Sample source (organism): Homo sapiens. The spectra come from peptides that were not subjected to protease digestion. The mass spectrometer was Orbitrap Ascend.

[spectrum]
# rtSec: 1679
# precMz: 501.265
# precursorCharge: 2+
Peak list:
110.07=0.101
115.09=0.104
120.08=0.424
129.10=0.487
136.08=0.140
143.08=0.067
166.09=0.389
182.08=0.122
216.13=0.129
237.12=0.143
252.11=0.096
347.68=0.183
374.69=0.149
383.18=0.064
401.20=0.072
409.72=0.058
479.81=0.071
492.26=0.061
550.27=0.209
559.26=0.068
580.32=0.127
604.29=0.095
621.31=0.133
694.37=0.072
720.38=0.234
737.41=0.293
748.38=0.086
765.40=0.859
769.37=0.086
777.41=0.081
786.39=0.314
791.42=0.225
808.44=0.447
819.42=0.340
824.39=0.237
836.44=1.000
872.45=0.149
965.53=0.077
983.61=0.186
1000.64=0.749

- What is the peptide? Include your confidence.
  SKLNHNAAF
Chance of being right: 0.99
Close rivals: n/a

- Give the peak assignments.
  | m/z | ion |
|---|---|
| 110.07 | immonium H |
| 115.09 | AA-CO internal |
| 120.08 | immonium F |
| 143.08 | AA internal |
| 166.09 | y1 |
| 216.13 | b2 |
| 237.12 | y2 |
| 252.11 | NH internal |
| 347.68 | b6^2+ |
| 374.69 | b7-NH3^2+ |
| 409.72 | b8-H2O^2+ |
| 559.26 | y5 |
| 580.32 | b5 |
| 694.37 | b6 |
| 737.41 | a7 |
| 748.38 | b7-NH3 |
| 765.40 | b7 |
| 769.37 | y7-NH3 |
| 786.39 | y7 |
| 808.44 | a8 |
| 836.44 | b8 |

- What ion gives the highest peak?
  m/z 836.44: b8, the first 8 residues (SKLNHNAA), charge 1+.

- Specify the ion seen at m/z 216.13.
  m/z 216.13: b2, the first 2 residues (SK), charge 1+.

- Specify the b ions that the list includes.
  b2, b5, b6, b7 and b8.